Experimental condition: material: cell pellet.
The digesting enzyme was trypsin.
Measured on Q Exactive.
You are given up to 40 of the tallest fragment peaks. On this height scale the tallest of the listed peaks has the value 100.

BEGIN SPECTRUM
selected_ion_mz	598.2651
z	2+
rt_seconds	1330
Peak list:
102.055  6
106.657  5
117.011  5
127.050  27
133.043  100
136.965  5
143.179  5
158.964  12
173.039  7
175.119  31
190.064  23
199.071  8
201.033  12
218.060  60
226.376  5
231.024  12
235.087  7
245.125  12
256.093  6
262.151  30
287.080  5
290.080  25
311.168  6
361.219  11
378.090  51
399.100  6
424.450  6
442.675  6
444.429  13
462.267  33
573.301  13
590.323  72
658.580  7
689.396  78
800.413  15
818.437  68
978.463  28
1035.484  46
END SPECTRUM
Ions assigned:
175.119 → y(1)
262.151 → y(2)
361.219 → y(3)
462.267 → y(4)
590.323 → y(5)
689.396 → y(6)
818.437 → y(7)
978.463 → y(8)
1035.484 → y(9)
218.060 → b(2)
378.090 → b(3)
245.125 → y(2)-NH3
573.301 → y(5)-NH3
133.043 → a(1)
190.064 → a(2)
290.080 → int C[+57.0215]E
102.055 → imm(E)
Best match: C[+57.0215]GC[+57.0215]EVQTVSR - very high, 99%
Formula: C45H78N16O18S2; Calculated monoisotopic mass: 1194.5121 Da; Precursor error: +2.9 ppm; Explained intensity: 79%; Protein: Helix-turn-helix domain-containing protein (FUT82_01305, A0A5C0RKT7); Protein positions: 15-24; Precursor neutral mass: 1194.516 Da; Order not fixed by the main ion series: none